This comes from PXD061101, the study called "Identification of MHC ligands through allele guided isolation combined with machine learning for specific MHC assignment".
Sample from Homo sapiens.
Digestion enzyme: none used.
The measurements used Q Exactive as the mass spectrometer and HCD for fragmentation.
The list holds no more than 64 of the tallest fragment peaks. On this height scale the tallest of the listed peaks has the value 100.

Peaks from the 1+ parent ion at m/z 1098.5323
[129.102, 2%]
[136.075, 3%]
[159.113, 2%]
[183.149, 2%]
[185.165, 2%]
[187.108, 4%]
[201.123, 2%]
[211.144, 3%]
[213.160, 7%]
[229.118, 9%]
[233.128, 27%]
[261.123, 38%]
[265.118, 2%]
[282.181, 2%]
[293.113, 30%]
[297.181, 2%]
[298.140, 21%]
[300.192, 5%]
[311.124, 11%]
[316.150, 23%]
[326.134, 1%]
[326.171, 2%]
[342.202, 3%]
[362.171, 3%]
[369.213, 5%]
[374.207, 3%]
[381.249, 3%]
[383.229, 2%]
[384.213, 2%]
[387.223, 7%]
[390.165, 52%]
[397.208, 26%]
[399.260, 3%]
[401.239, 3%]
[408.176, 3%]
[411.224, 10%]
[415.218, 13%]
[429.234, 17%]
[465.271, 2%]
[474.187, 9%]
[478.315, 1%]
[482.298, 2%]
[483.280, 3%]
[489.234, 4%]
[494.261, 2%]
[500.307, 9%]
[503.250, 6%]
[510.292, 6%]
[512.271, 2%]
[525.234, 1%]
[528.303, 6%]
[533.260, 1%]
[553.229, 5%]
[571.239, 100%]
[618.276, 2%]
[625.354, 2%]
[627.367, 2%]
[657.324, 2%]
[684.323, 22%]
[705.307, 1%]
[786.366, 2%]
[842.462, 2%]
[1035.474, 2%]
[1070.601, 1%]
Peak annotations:
y2	311.124
y3	474.187
y4	571.239
y5	684.323
b2	229.118
b3	316.150
b4	415.218
b5	528.303
b6	625.354
y2-H2O	293.113
y4-H2O	553.229
b4-H2O	397.208
b5-H2O	510.292
a2	201.123
a4	387.223
a5	500.307
int(SV-CO)	159.113
int(LP-CO)	183.149
int(VL-CO)	185.165
int(SV)	187.108
int(LP)	211.144
int(VL)	213.160
int(PY-CO)	233.128
int(PY)	261.123
int(SVL-H2O)	282.181
int(SVL)	300.192
int(LPY)	374.207
int(PYE)	390.165
int(ESVL)	429.234
int(LPYE)	503.250
Y immonium	136.075
Interpretation: VESVLPYEY 99%
Calculated mass: 1097.5281 Da
Precursor error: -2.8 ppm
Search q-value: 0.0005
From protein: Transmembrane 9 superfamily member 2 (TM9SF2, Q99805)